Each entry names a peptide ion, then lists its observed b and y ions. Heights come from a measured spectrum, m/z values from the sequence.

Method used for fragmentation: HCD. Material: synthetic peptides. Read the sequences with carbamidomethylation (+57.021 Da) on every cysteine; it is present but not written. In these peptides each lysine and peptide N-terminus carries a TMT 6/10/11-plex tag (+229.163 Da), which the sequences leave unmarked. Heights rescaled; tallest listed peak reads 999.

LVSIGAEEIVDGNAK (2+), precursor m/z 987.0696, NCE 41
343.254	999	b1
376.276	470	y1
442.323	699	b2
447.313	250	y2
529.355	909	b3
618.377	839	y4
642.439	230	b4
699.460	240	b5
733.404	290	y5
770.497	90	b6
832.473	190	y6
899.540	210	b7
945.557	170	y7
1028.583	280	b8
1141.667	90	b9
1331.700	110	y11

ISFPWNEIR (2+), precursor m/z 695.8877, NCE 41
175.119	789	y1
288.203	849	y2
343.254	450	b1
417.246	80	y3
430.286	729	b2
577.355	999	b3
674.407	50	b4
717.368	50	y5
814.421	310	y6
860.487	130	b5
961.489	100	y7
974.530	100	b6
1048.521	300	y8
1103.572	80	b7

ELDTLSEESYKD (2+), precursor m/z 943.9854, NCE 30
359.213	440	b1
472.297	220	b2
491.303	240	y2
587.324	999	b3
654.366	130	y3
688.371	250	b4
741.398	320	y4
801.456	270	b5
870.441	220	y5
877.467	799	b11++
888.488	100	b6
999.483	150	y6
1017.530	160	b7
1086.515	350	y7
1146.573	180	b8
1199.599	130	y8
1233.605	90	b9
1300.647	420	y9
1396.668	50	b10
1415.674	140	y10
1528.758	110	y11

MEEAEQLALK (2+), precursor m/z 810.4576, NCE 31
361.211	270	b1
376.276	769	y1
489.360	549	y2
490.253	360	b2
560.397	759	y3
619.296	609	b3
673.481	480	y4
690.333	290	b4
819.376	689	b5
930.582	300	y6
947.434	909	b6
1001.619	629	y7
1060.518	829	b7
1130.662	480	y8
1131.555	999	b8
1244.639	669	b9
1259.704	579	y9

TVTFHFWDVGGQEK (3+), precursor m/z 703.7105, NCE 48
331.218	270	b1
376.276	270	y1
408.234	130	b5++
430.286	380	b2
481.768	10	b6++
505.318	110	y2
531.334	999	b3
633.377	50	y3
678.402	799	b4
690.398	60	y4
747.420	160	y5
815.461	80	b5
846.488	60	y6
961.515	40	y7
962.530	20	b6

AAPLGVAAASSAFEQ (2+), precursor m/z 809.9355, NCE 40
147.076	310	y1
276.119	20	y2
301.207	210	b1
372.244	420	b2
469.297	40	b3
582.381	150	b4
639.403	999	b5
738.471	480	b6
809.508	370	b7
880.545	190	b8
951.582	100	b9
1038.615	30	b10
1125.646	30	b11

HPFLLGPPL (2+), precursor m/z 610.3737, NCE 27
229.155	190	y2
326.207	999	y3
362.721	180	b4++
367.229	210	b1
383.229	340	y4
419.263	30	b5++
447.774	350	b6++
496.300	240	b7++
544.826	10	b8++
609.397	20	y6
724.434	200	b4
837.518	450	b5
853.518	30	y8
894.540	659	b6

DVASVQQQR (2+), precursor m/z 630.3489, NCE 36
175.119	470	y1
303.178	90	y2
345.197	709	b1
431.236	70	y3
444.266	350	b2
515.303	390	b3
559.295	110	y4
602.335	869	b4
658.363	130	y5
701.403	669	b5
745.395	300	y6
816.432	549	y7
829.462	649	b6
915.501	999	y8
957.520	240	b7
1085.579	200	b8

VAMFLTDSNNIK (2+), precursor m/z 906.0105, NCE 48
329.239	849	b1
376.276	330	y1
400.276	999	b2
489.360	100	y2
531.316	579	b3
603.403	40	y3
678.385	250	b4
717.446	10	y4
791.469	70	b5
804.478	40	y5
892.516	10	b6
1007.543	40	b7

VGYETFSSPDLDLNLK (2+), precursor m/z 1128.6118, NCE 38
329.239	659	b1
376.276	999	y1
386.260	569	b2
489.360	569	y2
549.323	460	b3
603.403	480	y3
678.366	829	b4
716.487	859	y4
779.414	549	b5
831.514	230	y5
854.454	30	y13++
926.482	370	b6
944.598	360	y6
1013.514	390	b7
1059.625	50	y7
1100.546	340	b8
1156.677	430	y8
1243.710	150	y9
1312.626	260	b10
1330.742	160	y10
1425.710	40	b11
1477.810	50	y11
1540.737	160	b12
1578.858	40	y12
1767.864	20	b14

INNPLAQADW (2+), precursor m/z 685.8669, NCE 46
205.097	180	y1
320.124	40	y2
343.254	150	b1
457.297	230	b2
571.340	999	b3
668.393	100	b4
781.477	100	b5
852.514	30	b6

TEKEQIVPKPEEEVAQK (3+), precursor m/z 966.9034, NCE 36
331.218	100	b1
376.276	420	y1
460.260	100	b2
473.784	80	b4++
504.334	270	y2
537.813	589	b5++
575.371	360	y3
594.355	629	b6++
643.890	599	b7++
674.440	200	y4
692.416	20	b8++
758.443	30	y9++
803.482	140	y5
806.969	999	y10++
817.518	90	b3
856.503	190	y11++
871.045	589	b9++
932.525	130	y6
946.561	150	b4
977.075	20	y13++
984.093	90	b11++
1041.596	20	y14++
1048.614	80	b12++
1061.568	30	y7
1074.620	230	b5
1113.135	90	b13++
1158.620	529	y8
1162.669	40	b14++
1187.704	310	b6
1198.188	40	b15++
1220.225	30	y15++
1262.217	30	b16++
1286.772	320	b7
1612.931	80	y10

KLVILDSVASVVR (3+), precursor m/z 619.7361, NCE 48
175.119	799	y1
274.187	110	y2
294.218	799	b1++
350.760	959	b2++
373.256	70	y3
400.294	999	b3++
456.836	410	b4++
460.288	100	y4
513.378	130	b5++
531.325	160	y5
570.891	659	b6++
587.428	240	b1
614.407	360	b7++
630.393	60	y6
663.942	40	b8++
700.512	120	b2
717.425	589	y7
799.581	90	b3
832.452	160	y8
912.665	30	b4
945.536	110	y9
1025.749	20	b5
1058.620	80	y10
1140.776	20	b6
1157.689	30	y11
1270.773	40	y12